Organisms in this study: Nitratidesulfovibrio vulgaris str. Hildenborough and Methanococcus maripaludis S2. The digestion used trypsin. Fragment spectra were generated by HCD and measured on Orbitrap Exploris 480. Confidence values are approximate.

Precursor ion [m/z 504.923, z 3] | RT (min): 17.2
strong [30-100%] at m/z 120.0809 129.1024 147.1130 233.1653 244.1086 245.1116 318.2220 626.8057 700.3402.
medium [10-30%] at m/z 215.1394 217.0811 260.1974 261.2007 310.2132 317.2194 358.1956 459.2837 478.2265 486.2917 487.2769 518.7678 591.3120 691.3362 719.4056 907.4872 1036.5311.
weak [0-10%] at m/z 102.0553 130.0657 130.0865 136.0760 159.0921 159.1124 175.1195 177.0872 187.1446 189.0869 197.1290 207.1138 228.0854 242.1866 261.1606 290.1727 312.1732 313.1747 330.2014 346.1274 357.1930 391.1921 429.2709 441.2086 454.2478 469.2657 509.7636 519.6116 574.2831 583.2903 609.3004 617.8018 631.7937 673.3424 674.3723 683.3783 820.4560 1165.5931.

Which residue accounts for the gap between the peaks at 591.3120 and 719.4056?
The distance between the peaks is 128.0936, which fits the residue mass of lysine (K), 128.0950.

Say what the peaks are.
175.12: y1 +R, 391.19: y3 +SE, 478.23: y4 +S, 591.31: y5 +L, 719.41: y6 +K, 820.46: y7 +T, 907.49: y8 +S, 454.25: y8²⁺, 1036.53: y9 +E, 518.77: y9²⁺, 583.29: y10²⁺ +E, 626.81: y11²⁺ +S, 700.34: y12²⁺ +F, 261.16: b2 +LF, 574.28: y5-NH3, 617.80: y11-H2O²⁺, 691.34: y12-H2O²⁺, 509.76: b9-NH3²⁺, 233.17: a2, 189.09: internal-ST, 217.08: internal-SE, 242.19: internal-KL, 346.13: internal-SEE, 102.06: imm E, 120.08: imm F

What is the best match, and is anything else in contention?
LFSEESTKLSSER
ID confidence: secure
Close rivals: -

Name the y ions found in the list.
y1, y3, y4, y5, y6, y7, y8, y9, y10, y11 and y12.